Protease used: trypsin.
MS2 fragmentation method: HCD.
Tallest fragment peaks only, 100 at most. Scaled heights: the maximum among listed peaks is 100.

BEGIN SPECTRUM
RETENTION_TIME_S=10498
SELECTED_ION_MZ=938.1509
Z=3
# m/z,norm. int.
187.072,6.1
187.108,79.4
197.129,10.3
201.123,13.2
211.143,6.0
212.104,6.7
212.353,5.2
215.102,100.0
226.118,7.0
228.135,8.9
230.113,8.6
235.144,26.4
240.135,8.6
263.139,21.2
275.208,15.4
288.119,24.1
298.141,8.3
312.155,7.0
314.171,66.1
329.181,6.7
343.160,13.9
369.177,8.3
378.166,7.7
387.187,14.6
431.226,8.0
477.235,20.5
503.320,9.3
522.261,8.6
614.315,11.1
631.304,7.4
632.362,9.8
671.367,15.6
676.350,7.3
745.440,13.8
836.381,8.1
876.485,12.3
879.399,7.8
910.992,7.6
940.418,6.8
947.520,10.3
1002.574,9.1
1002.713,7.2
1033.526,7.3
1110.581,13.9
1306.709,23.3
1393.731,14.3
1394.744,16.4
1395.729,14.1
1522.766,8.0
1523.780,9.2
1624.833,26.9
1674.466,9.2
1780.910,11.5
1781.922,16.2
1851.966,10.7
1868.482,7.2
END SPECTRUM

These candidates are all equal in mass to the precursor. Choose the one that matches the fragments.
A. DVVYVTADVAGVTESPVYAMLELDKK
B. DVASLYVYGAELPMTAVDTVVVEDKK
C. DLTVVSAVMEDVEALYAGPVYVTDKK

DVVYVTADVAGVTESPVYAMLELDKK, candidate A. Matches among the b and y ions: 14 for A, 3 for B and 1 for C.

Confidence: firm
Interpreted peaks:
int(AD)	187.072
a2+	187.108
int(PV)	197.129
int(VT)	201.123
b2+	215.102
int(VAG)	228.135
int(VY-CO)	235.144
int(VY)	263.139
y2+	275.208
int(TAD)	288.119
b3+	314.171
int(AGVT)	329.181
int(DVAG)	343.160
int(VTAD)	387.187
int(PVYA)	431.226
b4+	477.235
y4+	503.320
y5+	632.362
y6+	745.440
y7+	876.485
y8+	947.520
b10+	1033.526
y9+	1110.581
y11+	1306.709
y12+	1393.731
y12+ isotope	1394.744
y13+	1522.766
y13+ isotope	1523.780